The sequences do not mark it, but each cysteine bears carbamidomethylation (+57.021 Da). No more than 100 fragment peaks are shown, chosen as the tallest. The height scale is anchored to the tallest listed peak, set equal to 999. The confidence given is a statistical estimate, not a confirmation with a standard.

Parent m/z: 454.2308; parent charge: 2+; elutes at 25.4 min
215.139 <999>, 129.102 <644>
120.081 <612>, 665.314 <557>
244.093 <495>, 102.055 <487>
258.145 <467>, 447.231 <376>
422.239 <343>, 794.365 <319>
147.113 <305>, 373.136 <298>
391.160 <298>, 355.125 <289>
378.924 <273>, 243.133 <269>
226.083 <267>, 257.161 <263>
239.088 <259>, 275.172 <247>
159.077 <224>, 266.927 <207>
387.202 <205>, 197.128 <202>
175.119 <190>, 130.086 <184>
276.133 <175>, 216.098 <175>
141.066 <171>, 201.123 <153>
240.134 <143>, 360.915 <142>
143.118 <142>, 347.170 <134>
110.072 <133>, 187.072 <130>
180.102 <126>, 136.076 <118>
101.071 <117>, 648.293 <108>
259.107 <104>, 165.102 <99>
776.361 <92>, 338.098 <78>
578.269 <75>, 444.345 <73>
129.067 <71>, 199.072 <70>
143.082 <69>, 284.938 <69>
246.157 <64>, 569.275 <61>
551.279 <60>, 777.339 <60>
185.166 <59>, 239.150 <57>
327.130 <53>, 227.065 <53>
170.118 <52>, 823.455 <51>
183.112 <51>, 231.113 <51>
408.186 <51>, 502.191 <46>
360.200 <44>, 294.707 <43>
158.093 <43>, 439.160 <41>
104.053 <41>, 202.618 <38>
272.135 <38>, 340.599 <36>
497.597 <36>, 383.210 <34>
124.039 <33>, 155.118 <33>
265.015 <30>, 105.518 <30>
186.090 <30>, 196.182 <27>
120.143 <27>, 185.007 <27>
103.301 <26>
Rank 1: IENEFQK (prob. 99%)
Mods: none | Chemical formula: C40H62N10O14 | Monoisotopic mass: 906.4447 Da | Backbone bonds with an ion: 6 of 6 | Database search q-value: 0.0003 | Precursor neutral mass: 906.447 Da | Order not shown by the fragments: none
What each peak is: 101.071 -> imm. Q | 102.055 -> imm. E | 120.081 -> imm. F | 129.102 -> y1-H2O+ | 130.086 -> y1-NH3+ | 147.113 -> y1+ | 215.139 -> a2+ | 243.133 -> b2+ | 257.161 -> y2-H2O+ | 258.145 -> y2-NH3+ | 275.172 -> y2+ | 355.125 -> ENE-H2O internal | 373.136 -> ENE internal | 391.160 -> NEF internal | 422.239 -> y3+ | 551.279 -> y4+ | 648.293 -> y5-NH3+ | 665.314 -> y5+ | 776.361 -> y6-H2O+ | 777.339 -> y6-NH3+ | 794.365 -> y6+

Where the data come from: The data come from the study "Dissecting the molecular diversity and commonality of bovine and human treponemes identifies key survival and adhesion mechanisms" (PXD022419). The sample: material: cell pellet. Digestion: trypsin. Instrument for these spectra: Q Exactive.